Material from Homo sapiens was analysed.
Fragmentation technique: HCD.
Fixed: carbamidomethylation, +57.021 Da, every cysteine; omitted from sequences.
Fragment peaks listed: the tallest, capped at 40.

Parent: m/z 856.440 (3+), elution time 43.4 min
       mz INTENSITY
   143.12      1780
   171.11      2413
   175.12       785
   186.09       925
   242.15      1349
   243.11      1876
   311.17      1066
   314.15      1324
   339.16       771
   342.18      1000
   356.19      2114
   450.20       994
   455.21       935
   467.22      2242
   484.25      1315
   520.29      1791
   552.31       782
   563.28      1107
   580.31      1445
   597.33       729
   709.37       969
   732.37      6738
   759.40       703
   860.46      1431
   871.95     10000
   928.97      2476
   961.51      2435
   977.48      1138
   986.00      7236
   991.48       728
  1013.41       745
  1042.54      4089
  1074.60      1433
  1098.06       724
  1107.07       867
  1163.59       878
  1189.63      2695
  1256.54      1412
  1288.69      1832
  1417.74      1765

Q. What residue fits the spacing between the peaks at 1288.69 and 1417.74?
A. They sit 129.05 apart, and that matches glutamate (E) (residue mass 129.04).

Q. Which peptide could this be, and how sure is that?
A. GLANQINNPEVEVDITKPDMTIR
ID confidence: almost certain, 99%

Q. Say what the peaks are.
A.
143.12,a2
171.11,b2
175.12,y1
186.09,internal-AN
242.15,b3
243.11,internal-NQ
314.15,internal-ANQ
339.16,b4-NH3
342.18,internal-INN
356.19,b4
455.21,internal-PEVE
467.22,b5-NH3
484.25,b5
520.29,y4
580.31,b6-NH3
597.33,b6
709.37,y12++
732.37,y6
860.46,y7
871.95,y15++
928.97,y16++
961.51,y8
977.48,y17-NH3++
986.00,y17++
1042.54,y18++
1074.60,y9
1098.06,y19-NH3++
1163.59,y20++
1189.63,y10
1288.69,y11
1417.74,y12